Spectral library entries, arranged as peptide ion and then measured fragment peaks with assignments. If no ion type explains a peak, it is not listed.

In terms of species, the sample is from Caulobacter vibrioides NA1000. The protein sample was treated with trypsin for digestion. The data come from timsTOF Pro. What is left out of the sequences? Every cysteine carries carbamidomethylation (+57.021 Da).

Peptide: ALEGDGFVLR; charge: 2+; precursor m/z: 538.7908
243.134 40 int. LE
373.199 73 y7-H2O^2+
377.146 38 int. GDGF
387.269 51 y3
419.192 29 int. DGFV
446.737 33 y8^2+
468.204 46 b5-H2O
503.274 46 y9^2+
534.335 41 y4
543.241 52 b6
591.358 390 y5
689.368 32 y6-NH3
706.380 66 y6
746.394 27 y7-NH3
763.411 999 y7
874.445 209 y8-H2O
875.428 53 y8-NH3
892.452 998 y8
1005.518 31 y9
Assignment confidence: very high

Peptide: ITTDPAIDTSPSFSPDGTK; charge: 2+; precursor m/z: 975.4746
215.137 12 b2
318.129 16 int. TTD
397.207 15 int. DPAI
431.214 131 b4
498.260 17 int. PAIDT
517.255 33 y5
528.273 10 b5
599.309 64 b6
604.292 75 y6
676.322 10 y13^2+
694.370 11 b7-H2O
712.389 164 b7
760.371 47 y15^2+
827.415 65 b8
868.403 27 y17^2+
928.463 19 b9
935.449 104 y9
1015.493 10 b10
1022.477 75 y10
1123.522 59 y11
1221.529 12 y12-NH3
1238.556 72 y12
1346.648 14 b13
1501.711 35 y15-H2O
1836.859 40 y18
1949.929 999 p
Assignment confidence: very high

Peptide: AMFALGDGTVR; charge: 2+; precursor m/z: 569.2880
203.083 135 b2
350.153 383 b3
421.192 97 b4
432.260 468 y4
468.245 180 y9^2+
573.280 128 b6-H2O
604.307 784 y6
717.391 999 y7
788.424 682 y8
935.492 900 y9
Assignment confidence: very high